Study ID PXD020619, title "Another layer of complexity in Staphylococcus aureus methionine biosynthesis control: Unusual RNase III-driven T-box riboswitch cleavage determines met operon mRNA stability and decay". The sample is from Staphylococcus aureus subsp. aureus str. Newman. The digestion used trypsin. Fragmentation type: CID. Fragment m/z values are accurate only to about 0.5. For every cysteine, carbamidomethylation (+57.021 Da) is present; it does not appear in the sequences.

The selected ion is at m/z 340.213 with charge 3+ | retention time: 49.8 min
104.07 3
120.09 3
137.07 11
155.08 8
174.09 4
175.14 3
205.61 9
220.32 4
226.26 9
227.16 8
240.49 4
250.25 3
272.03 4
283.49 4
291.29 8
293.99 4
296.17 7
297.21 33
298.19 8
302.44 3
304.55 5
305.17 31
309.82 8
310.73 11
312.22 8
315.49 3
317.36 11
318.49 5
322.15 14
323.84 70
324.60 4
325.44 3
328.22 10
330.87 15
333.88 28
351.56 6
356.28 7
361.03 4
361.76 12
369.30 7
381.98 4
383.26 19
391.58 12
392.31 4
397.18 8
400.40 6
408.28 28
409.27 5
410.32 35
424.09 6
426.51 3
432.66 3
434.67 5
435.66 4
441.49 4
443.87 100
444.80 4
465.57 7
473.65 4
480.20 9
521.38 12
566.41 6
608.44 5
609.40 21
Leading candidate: K(+8)VFPELAAK(+8) (very high, 99%)
Mods: a heavy SILAC label on K1 and a heavy SILAC label on K9; Chemical formula: C36[13C]12H79N7[15N]4O12; Matched intensity: 31%; Cleavages seen: 6 of 8; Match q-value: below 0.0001; Species: Staphylococcus aureus; Measured neutral mass: 1017.617 Da; Order not fixed by the main ion series: K1-F3
Fragment ions: 410.32 = y4; 297.21 = y3; 305.17 = b5 2+; 609.40 = b5; 383.26 = b3; 521.38 = y5-H2O; 361.76 = b6 2+; 137.07 = y1-H2O; 205.61 = y4 2+; 226.26 = y2; 480.20 = b4; 155.08 = y1; 309.82 = y6-H2O 2+; 120.09 = immonium F